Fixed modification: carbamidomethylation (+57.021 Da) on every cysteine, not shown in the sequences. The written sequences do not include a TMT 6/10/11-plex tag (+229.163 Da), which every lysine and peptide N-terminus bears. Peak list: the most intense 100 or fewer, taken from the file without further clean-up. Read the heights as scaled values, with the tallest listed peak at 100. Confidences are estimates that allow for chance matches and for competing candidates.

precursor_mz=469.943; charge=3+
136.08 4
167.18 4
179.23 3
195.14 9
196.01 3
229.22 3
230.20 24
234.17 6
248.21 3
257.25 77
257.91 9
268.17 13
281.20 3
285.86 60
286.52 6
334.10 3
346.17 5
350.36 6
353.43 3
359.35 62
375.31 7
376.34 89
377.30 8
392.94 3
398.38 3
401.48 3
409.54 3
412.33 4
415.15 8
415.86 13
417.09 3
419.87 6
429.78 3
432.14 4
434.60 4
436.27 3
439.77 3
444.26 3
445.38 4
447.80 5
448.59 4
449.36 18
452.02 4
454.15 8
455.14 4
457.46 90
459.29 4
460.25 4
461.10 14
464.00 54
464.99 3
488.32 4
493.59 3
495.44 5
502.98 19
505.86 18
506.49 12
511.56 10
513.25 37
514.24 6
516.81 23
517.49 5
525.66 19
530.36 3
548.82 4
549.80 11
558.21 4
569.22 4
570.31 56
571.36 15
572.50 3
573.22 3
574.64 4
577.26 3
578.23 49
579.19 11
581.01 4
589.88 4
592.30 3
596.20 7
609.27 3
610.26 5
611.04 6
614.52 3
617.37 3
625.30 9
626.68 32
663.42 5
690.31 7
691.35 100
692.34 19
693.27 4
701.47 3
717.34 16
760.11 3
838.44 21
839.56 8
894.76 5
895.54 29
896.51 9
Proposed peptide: GAGYLFGHK, 0.99
Modified residues: only the fixed ones | Chemical formula: C61[13C]8H104N14[15N]2O15 | Calculated mass: 1406.8076 Da | Cleavages seen: 7 of 8 | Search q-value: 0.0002 | From protein: Serine/threonine-protein phosphatase (PAPYR_5703, A0ABQ8UMD8) | Protein positions: 233-241 | Order not shown by the fragments: G1-A2
Interpreted peaks: 136.08 (Imm-Y) | 257.25 (y2^2+) | 285.86 (y3^2+) | 359.35 (y4^2+) | 376.34 (y1) | 377.30 (y1 isotope) | 415.15 (b3) | 415.86 (y5^2+) | 464.00 (parent-H2O^3+) | 513.25 (y2) | 514.24 (y2 isotope) | 516.81 (b8^2+) | 525.66 (y7^2+) | 570.31 (y3) | 571.36 (y3 isotope) | 578.23 (b4) | 579.19 (b4 isotope) | 691.35 (b5) | 692.34 (b5 isotope) | 717.34 (y4) | 838.44 (b6) | 839.56 (b6 isotope) | 895.54 (b7) | 896.51 (b7 isotope)

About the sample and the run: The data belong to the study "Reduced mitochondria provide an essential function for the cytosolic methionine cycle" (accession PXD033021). In terms of species, the sample is from Paratrimastix pyriformis. Sample details: material: cells; tmt channels: differential centrifugation subcellular fractions (LOPIT). Proteolytic enzyme: trypsin. Peptides were fragmented with CID and the spectra were recorded on Orbitrap Fusion. Fragment tolerance: 0.5 m/z.